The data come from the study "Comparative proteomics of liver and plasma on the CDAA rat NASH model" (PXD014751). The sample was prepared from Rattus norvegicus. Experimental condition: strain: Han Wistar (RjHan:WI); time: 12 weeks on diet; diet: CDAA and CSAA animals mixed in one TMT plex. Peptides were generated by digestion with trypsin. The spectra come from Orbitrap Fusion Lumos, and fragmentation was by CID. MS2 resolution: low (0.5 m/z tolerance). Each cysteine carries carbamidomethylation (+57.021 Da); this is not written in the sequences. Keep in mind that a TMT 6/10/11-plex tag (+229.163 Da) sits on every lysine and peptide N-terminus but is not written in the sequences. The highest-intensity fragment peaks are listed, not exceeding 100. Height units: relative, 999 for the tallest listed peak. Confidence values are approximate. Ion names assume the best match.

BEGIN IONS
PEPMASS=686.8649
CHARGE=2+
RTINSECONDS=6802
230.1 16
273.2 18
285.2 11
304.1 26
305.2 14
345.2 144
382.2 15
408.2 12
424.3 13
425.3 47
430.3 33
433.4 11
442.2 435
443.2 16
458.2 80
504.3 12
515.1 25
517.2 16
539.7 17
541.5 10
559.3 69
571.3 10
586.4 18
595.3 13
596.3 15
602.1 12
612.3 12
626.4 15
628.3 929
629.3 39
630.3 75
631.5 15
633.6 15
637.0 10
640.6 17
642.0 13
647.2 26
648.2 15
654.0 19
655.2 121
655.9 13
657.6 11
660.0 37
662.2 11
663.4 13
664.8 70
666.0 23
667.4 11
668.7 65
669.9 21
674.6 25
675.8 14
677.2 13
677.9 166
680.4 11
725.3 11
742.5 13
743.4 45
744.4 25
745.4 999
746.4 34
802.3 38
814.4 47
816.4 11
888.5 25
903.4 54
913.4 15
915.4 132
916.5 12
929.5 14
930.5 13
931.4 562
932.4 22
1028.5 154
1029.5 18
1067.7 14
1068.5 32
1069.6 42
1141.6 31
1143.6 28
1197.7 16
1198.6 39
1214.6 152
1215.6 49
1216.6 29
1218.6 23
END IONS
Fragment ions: 345.2 = b1 or y3; 425.3 = y4-NH3; 430.3 = a2; 442.2 = y4; 443.2 = y4 isotope; 458.2 = b2; 559.3 = b3; 628.3 = y6; 629.3 = y6 isotope; 630.3 = b4; 631.5 = b4 isotope; 677.9 = p-H2O(2+); 743.4 = y7; 744.4 = y7 isotope; 745.4 = b5; 746.4 = b5 isotope; 802.3 = b6; 814.4 = y8; 903.4 = a7; 915.4 = y9; 916.5 = y9 isotope; 931.4 = b7; 932.4 = b7 isotope; 1028.5 = y10 or b8; 1141.6 = b9; 1198.6 = b10
Sequences that fit: {"DITADGEPLGR": "99%"}
Elemental formula: C55[13C]4H98N15[15N]O21; Calculated mass: 1371.7197 Da; Mass error: -3.2 ppm; Backbone bonds with an ion: 8 of 10; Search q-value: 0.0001; Stretches of unproven order: D1-I2, P8-L9